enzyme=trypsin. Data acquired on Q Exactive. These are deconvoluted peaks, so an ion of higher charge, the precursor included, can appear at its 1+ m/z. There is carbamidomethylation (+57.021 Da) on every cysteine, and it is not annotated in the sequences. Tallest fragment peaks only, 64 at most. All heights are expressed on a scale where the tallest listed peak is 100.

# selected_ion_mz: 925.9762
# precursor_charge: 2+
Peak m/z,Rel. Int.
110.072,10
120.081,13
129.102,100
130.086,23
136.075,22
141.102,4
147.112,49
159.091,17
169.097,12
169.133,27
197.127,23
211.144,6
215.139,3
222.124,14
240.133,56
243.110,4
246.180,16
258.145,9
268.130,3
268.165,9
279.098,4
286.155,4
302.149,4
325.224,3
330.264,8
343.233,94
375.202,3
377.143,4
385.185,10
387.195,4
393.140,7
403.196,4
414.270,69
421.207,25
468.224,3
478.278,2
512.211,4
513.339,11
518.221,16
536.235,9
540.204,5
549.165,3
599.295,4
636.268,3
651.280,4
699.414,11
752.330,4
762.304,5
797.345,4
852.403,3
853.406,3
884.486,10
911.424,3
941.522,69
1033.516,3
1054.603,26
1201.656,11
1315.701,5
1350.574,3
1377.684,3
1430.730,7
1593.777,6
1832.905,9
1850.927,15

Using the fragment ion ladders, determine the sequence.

The neutral mass is 1849.938 Da for the 2+ precursor at m/z 925.9762.

y series read C-terminus first; origin at water plus a proton (19.018):
y1 147.112: +128.094 = K
y2 246.180: +99.068 = V
y3 343.233: +97.053 = P
y4 414.270: +71.037 = A
y5 513.339: +99.069 = V
y6 699.414: +186.075 = W
y8 884.486: +185.072 = a gap that could be A + N, or G + Q
y9 941.522: +57.036 = G
y10 1054.603: +113.081 = L/I
y11 1201.656: +147.053 = F
y12 1315.701: +114.045 = N
y13 1430.730: +115.029 = D
Delta (MH+ - last y): 420.22 = unidentified residues

Stepping through the b ions from the N-terminus, beginning from a proton (1.007):
b2 258.145: +257.138 = a gap that could be E + K, or R + T
b3 421.207: +163.062 = Y
b4 536.235: +115.028 = D
b6 797.345: +261.110 = a gap that could be F + N

Partial sequence: [gap 257.138]YDNFLG[gap 185.072]WVAPVK. L = Leu or Ile.

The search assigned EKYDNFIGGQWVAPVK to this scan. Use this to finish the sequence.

The gap of 257.138 is EK, calculated 257.138.
The gap of 185.072 is GQ, calculated 185.080.
Calculated mass 1849.936 Da; observed 1849.938 Da.

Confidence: 99%
Fragment matches: 147.112 [y1] | 246.180 [y2] | 343.233 [y3] | 414.270 [y4] | 513.339 [y5] | 699.414 [y6] | 884.486 [y8] | 941.522 [y9] | 1054.603 [y10] | 1201.656 [y11] | 1315.701 [y12] | 1430.730 [y13] | 258.145 [b2] | 421.207 [b3] | 536.235 [b4] | 797.345 [b6] | 129.102 [y1-H2O] | 130.086 [y1-NH3] | 325.224 [y3-H2O] | 240.133 [b2-H2O] | 403.196 [b3-H2O] | 518.221 [b4-H2O] | 1850.927 [precursor] | 141.102 [int AP-CO] | 169.097 [int AP] | 169.133 [int PV-CO] | 197.127 [int PV] | 243.110 [int GGQ] | 268.165 [int VAP] | 279.098 [int YD] | 286.155 [int WV] | 375.202 [int NFI] | 377.143 [int DNF] | 393.140 [int YDN] | 540.204 [int YDNF] | 120.081 [imm(F)] | 136.075 [imm(Y)] | 159.091 [imm(W)]